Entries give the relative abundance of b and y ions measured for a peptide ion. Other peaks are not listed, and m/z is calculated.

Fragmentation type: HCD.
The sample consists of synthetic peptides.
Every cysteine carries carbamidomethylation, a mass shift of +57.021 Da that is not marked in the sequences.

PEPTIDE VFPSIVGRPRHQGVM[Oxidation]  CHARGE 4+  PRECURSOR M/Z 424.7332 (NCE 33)
840.41; 22 y7
725.39; 56 y13^2
716.40; 11 b13^2
676.86; 1000 y12^2
643.38; 67 b6
633.35; 337 y11^2
623.86; 22 b11^2
587.26; 22 y5
576.81; 259 y10^2
527.27; 90 y9^2
483.93; 214 y13^3
265.12; 11 y2
247.14; 146 b2
166.05; 191 y1

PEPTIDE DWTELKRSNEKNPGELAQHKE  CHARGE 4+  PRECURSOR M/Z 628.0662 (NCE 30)
1008.51; 133 y9
892.93; 133 b15^2
854.44; 133 y7
751.37; 133 b12^2
736.72; 1000 y19^3
725.39; 133 y6
703.03; 133 y18^3
694.35; 133 b11^2
660.02; 67 y17^3
633.32; 67 b16^3
622.33; 267 y16^3
612.31; 267 y5
595.62; 200 b15^3
552.61; 67 b14^3
541.27; 133 y4
504.76; 200 y9^2
413.21; 67 y3
363.20; 133 y6^2
302.11; 267 b2
276.16; 200 y2
148.06; 400 y1

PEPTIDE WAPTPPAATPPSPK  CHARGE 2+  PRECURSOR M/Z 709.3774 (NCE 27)
1160.63; 120 y12
1063.58; 30 y11
962.53; 270 y10
865.48; 70 y9
616.34; 40 y13^2
580.82; 280 y12^2
532.29; 20 y11^2
525.30; 50 y5
481.77; 1000 y10^2
456.22; 30 b4
433.24; 20 y9^2
258.12; 80 b2
244.17; 10 y2

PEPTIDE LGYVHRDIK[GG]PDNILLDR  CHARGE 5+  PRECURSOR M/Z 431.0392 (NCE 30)
1197.66; 20 y9
1196.65; 20 b9
955.52; 20 y8
954.52; 50 b8
841.43; 70 b7
761.89; 130 b12^2
704.87; 80 b11^2
621.35; 20 b15^3
599.33; 220 y9^2
598.83; 370 b9^2
570.30; 40 b5
516.31; 450 y4
508.26; 60 b12^3
433.24; 20 b4
421.22; 40 b7^2
403.23; 1000 y3
399.89; 40 y9^3
399.56; 90 b9^3
334.18; 60 b3
290.15; 140 y2
258.66; 40 y4^2
202.12; 20 y3^2
175.12; 390 y1
171.11; 90 b2